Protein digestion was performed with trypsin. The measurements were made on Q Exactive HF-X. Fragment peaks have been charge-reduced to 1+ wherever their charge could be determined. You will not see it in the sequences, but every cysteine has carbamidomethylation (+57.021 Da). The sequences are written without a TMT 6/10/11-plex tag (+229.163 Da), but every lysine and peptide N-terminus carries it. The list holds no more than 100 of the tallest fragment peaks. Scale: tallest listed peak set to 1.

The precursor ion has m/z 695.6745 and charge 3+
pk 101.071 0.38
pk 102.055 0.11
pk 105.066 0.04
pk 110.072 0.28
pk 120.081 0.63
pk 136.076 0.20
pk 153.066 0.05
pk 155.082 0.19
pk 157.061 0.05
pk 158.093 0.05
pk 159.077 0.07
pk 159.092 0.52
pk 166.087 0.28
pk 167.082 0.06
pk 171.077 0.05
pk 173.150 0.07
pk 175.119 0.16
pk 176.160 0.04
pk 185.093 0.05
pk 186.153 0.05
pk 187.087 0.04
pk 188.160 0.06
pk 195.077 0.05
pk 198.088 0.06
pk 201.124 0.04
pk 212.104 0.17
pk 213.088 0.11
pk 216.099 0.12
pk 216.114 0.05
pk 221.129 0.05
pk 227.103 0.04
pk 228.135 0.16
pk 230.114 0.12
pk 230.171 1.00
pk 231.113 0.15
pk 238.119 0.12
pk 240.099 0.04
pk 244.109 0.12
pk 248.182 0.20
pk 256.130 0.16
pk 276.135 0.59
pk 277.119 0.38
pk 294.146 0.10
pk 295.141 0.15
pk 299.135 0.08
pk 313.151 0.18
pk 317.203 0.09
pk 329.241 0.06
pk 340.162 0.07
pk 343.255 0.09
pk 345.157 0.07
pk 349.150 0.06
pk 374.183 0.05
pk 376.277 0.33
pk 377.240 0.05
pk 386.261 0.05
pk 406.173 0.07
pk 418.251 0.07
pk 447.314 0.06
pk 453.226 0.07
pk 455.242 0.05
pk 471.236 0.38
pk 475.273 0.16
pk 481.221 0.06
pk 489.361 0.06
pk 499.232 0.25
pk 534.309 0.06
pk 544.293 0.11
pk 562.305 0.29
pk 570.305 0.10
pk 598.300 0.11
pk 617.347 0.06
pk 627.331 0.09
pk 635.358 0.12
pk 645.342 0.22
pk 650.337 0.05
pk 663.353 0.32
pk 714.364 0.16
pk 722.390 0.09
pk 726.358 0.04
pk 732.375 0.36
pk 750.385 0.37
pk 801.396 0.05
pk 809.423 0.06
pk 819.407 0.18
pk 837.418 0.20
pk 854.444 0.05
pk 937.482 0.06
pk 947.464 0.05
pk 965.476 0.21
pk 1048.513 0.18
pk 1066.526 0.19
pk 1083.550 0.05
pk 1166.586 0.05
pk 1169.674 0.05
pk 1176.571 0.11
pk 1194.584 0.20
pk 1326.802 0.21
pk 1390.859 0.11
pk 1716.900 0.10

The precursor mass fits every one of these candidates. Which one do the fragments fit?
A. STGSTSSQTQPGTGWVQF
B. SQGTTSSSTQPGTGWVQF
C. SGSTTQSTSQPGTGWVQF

Which one? A, STGSTSSQTQPGTGWVQF. How many b and y ions match? 12 for A, 6 for B and 7 for C.

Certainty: 99%
Fragment ions: 101.071 (imm(Q)), 120.081 (imm(F)), 159.092 (imm(W)), 166.087 (y1+), 198.088 (internal-GTG-H2O), 216.099 (internal-GTG), 230.171 (tag ion), 238.119 (internal-PGT-H2O), 256.130 (internal-PGT), 276.135 (y2-H2O+), 277.119 (y2-NH3+), 294.146 (y2+), 313.151 (internal-PGTG), 317.203 (b1+), 345.157 (internal-TGW), 418.251 (b2+), 471.236 (internal-GWVQ), 475.273 (b3+), 499.232 (internal-PGTGW), 534.309 (a4+), 544.293 (b4-H2O+), 562.305 (b4+), 598.300 (internal-PGTGWV), 635.358 (a5+), 645.342 (b5-H2O+), 663.353 (b5+), 722.390 (a6+), 732.375 (b6-H2O+), 750.385 (b6+), 809.423 (a7+), 819.407 (b7-H2O+), 837.418 (b7+), 937.482 (a8+), 947.464 (b8-H2O+), 965.476 (b8+), 1048.513 (b9-H2O+), 1066.526 (b9+), 1166.586 (a10+), 1176.571 (b10-H2O+), 1194.584 (b10+)